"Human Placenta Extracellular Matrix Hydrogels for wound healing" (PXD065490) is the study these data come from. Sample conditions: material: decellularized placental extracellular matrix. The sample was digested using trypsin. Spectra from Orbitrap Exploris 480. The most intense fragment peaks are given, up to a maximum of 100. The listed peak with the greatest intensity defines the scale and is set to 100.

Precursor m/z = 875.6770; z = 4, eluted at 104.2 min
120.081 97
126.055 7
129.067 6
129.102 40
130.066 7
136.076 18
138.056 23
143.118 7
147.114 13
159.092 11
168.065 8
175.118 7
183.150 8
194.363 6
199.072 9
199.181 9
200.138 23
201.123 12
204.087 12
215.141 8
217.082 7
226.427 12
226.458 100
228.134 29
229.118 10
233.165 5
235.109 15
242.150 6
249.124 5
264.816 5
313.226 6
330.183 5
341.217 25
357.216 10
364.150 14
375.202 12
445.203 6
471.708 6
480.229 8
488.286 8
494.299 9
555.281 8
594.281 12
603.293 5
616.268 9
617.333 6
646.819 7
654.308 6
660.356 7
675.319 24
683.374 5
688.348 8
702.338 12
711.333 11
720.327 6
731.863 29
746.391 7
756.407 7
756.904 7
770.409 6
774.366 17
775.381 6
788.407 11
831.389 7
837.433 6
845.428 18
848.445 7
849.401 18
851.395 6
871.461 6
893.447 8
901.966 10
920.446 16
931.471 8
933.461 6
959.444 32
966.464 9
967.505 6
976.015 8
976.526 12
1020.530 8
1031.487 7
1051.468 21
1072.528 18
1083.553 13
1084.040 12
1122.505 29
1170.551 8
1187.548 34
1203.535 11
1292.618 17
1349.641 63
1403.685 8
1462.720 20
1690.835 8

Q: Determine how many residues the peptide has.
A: Number of residues: 32.

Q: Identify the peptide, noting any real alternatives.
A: KLDTNSDGQLDFSEFLNLIGGLAMACHDSFLK
Confidence: very strong
Also possible: none close

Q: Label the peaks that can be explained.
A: 147.114: y1 +K | 494.299: y4 +SFL | 746.391: y6 +HD | 849.401: y7 +C | 920.446: y8 +A | 1051.468: y9 +M | 1122.505: y10 +A | 1292.618: y12 +GL | 646.819: y12(2+) | 1349.641: y13 +G | 675.319: y13(2+) | 1462.720: y14 +I | 731.863: y14(2+) | 788.407: y15(2+) +L | 845.428: y16(2+) +N | 901.966: y17(2+) +L | 1083.553: y20(2+) +SEF | 357.216: b3 +KLD | 774.366: b7 | 831.389: b8 +G | 959.444: b9 +Q | 480.229: b9(2+) | 1072.528: b10 +L | 1187.548: b11 +D | 594.281: b11(2+) | 711.333: b13(2+) +FS | 129.102: y1-H2O | 893.447: y17-NH3(2+) | 555.281: b5-NH3 | 471.708: b9-NH3(2+) | 702.338: b13-H2O(2+) | 199.072: internal DT-H2O | 200.138: internal LN-CO | 201.123: internal LD-CO | 217.082: internal DT | 228.134: internal LN | 229.118: internal LD | 235.109: internal FS | 242.150: internal QL | 341.217: internal LNL | 364.150: internal FSE | 375.202: internal FLN | 488.286: internal FLNL | 120.081: immonium F

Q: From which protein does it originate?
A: Protein S100-A11 (S100A11, P31949), residues 66 to 97.

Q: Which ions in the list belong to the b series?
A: b3, b7, b8, b9, b10, b11 and b13.

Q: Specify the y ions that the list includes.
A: y1, y4, y6, y7, y8, y9, y10, y12, y13, y14, y15, y16, y17 and y20.